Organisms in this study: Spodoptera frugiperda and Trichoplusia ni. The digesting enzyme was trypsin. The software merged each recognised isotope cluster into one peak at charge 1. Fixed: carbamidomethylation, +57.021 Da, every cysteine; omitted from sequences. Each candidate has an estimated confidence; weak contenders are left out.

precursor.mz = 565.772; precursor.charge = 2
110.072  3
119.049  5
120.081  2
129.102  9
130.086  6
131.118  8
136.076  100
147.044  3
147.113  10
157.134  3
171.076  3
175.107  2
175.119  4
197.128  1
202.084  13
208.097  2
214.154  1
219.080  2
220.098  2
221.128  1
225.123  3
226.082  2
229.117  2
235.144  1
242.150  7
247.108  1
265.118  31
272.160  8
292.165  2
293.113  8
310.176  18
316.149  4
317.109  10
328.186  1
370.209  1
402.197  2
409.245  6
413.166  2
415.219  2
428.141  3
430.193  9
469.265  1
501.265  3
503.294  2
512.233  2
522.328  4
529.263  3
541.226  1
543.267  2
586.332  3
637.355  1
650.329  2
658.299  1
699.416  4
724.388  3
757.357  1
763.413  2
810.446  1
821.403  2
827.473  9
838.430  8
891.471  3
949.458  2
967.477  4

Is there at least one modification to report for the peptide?
No, there is none to report.

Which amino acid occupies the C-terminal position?
Lysine (K)

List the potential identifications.
YENSDLVYK
P(correct): 0.99

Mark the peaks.
129.102: y1-H2O
130.086: y1-NH3
136.076: immonium Y
147.113: y1
202.084: int. NS
229.117: int. DL
265.118: a2
292.165: y2-H2O
293.113: b2
310.176: y2
316.149: int. SDL
317.109: int. NSD
328.186: int. DLV
409.245: y3
415.219: int. SDLV
430.193: int. NSDL
522.328: y4
637.355: y5
724.388: y6
821.403: y7-NH3
838.430: y7
949.458: y8-H2O
967.477: y8

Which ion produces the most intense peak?
At m/z 136.076: immonium Y, corresponding to the immonium ion of tyrosine.

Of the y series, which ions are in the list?
y1, y2, y3, y4, y5, y6, y7 and y8.

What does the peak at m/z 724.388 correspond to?
Peak m/z 724.388 -> y6: the last 6 residues (SDLVYK), charge 1+.

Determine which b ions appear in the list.
b2.